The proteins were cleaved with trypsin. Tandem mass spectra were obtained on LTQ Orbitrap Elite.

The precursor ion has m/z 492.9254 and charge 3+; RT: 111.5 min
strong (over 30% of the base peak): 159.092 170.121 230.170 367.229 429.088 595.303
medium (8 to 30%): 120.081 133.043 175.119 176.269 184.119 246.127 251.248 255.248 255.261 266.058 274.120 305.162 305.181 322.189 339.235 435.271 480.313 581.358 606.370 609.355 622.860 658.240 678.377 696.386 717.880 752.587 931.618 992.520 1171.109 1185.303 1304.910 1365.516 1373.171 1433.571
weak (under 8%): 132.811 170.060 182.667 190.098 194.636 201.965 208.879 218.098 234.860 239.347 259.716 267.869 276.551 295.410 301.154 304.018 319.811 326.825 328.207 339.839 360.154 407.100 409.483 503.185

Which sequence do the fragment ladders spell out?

Precursor neutral mass is 1475.754 Da (m/z 492.9254, charge state 3+).

y ions: C-terminus first, starting mass water plus a proton (19.018):
y1 175.119: +156.101 = R
y2 322.189: +147.070 = F
y3 435.271: +113.082 = L/I
y4 595.303: +160.032 = C(+57.02)
What remains between the final y ion and the whole peptide (MH+)? 881.46 = an unresolved gap

b ladder from the N-terminus, baseline proton = 1.007:
b1 367.229: +366.222 = H with the terminal +229.16
b2 480.313: +113.084 = L/I
b3 609.355: +129.042 = E
b4 696.386: +87.031 = S

Between the cleavages of b 696.386 and y 595.303, by the precursor mass: 186.08 = W

Sequence matched: (tmt)-HLESWC(cam)IFR (theoretical mass 1475.755 Da). Note that the steps do not separate L from I.

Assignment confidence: confident
Annotated peaks: 175.119 -> y(1) | 322.189 -> y(2) | 435.271 -> y(3) | 595.303 -> y(4) | 367.229 -> b(1) | 184.119 -> b(1)^2 | 480.313 -> b(2) | 609.355 -> b(3) | 305.181 -> b(3)^2 | 696.386 -> b(4) | 305.162 -> y(2)-17 | 678.377 -> b(4)-18 | 339.235 -> a(1) | 581.358 -> a(3) | 274.120 -> int SW | 120.081 -> immonium F | 133.043 -> immonium C(cam) | 159.092 -> immonium W | 230.170 -> intact tag